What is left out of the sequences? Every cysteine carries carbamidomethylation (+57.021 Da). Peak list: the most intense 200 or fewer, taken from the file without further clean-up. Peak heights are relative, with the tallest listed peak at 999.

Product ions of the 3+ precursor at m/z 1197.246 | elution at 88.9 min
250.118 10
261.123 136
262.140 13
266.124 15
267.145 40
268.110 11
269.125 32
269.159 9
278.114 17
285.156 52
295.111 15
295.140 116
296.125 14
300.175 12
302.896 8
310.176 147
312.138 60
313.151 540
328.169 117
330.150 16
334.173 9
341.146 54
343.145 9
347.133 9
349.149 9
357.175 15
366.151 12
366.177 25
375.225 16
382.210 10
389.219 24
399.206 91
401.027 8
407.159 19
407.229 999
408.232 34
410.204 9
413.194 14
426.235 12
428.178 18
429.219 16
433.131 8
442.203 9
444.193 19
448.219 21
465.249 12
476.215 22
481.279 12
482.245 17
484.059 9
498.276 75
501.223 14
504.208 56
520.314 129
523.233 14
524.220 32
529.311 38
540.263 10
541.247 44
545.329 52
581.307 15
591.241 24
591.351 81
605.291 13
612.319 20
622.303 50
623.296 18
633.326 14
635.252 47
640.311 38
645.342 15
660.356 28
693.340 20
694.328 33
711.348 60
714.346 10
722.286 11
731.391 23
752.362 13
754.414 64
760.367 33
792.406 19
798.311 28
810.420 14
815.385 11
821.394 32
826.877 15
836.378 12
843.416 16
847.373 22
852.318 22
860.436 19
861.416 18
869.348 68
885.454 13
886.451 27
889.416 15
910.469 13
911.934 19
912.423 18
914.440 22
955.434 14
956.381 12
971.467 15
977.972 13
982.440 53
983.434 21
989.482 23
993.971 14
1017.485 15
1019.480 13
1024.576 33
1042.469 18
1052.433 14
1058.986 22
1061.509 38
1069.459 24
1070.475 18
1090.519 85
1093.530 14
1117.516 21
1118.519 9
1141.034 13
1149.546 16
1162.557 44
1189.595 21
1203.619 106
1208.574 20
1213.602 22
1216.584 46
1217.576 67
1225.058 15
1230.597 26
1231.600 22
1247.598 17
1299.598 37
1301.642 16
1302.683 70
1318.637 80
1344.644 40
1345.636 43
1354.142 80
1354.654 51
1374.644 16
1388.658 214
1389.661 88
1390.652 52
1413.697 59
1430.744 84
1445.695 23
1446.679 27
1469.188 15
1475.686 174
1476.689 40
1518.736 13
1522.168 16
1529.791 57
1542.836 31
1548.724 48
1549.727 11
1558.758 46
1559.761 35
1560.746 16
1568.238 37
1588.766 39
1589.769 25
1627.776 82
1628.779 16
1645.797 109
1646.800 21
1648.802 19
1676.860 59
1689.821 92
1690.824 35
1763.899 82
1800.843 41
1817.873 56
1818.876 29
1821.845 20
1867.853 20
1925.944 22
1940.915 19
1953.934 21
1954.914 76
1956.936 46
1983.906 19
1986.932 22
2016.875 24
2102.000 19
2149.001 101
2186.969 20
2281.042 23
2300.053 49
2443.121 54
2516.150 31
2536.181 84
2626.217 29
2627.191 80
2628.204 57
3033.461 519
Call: LMPNTPMVAVFDTAFHQTLSPENYMYAIPYK, probability 0.90
Mods: none | Backbone bonds with an ion: 16 of 30 | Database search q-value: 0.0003 | Residues whose order the peaks leave open: L1-T5, P6-V10, F11-A14, P21-E22, N23-Y24, Y30-K31
What each peak is: 310.18 (y2); 407.23 (y3); 520.31 (y4); 591.35 (y5); 754.41 (y6); 885.45 (y7); 1162.56 (y9); 1388.66 (y11); 1475.69 (y12); 1588.77 (y13); 1689.82 (y14); 1817.87 (y15); 977.97 (y16 2+); 2102.00 (y17); 2536.18 (y21); 3033.46 (y26); 389.22 (y3-H2O); 1800.84 (y15-NH3); 1558.76 (y27-H2O 2+); 1299.60 (b12-NH3); 295.14 (internal PNT-H2O); 312.14 (internal TPM-H2O); 313.15 (internal PNT); 328.17 (internal PMV); 330.15 (internal TPM); 341.15 (internal PEN); 343.15 (internal MPN); 366.15 (internal MYA); 399.21 (internal PMVA); 407.16 (internal ENY); 410.20 (internal PNTP); 413.19 (internal FHQ); 428.18 (internal SPEN); 429.22 (internal TPMV); 444.19 (internal MPNT); 498.28 (internal PMVAV); 504.21 (internal PENY); 541.25 (internal PNTPM); 635.25 (internal PENYM); 640.31 (internal PNTPMV); 645.34 (internal PMVAVF); 798.31 (internal PENYMY); 408.23 (y3 13C); 1389.66 (y11 13C); 1390.65 (y11 13C2); 1476.69 (y12 13C); 1589.77 (y13 13C); 1690.82 (y14 13C); 1818.88 (y15 13C)

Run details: Sample details: organism: Treponema phagedenis; material: cell pellet. Proteins were proteolysed with trypsin. Acquired on Q Exactive.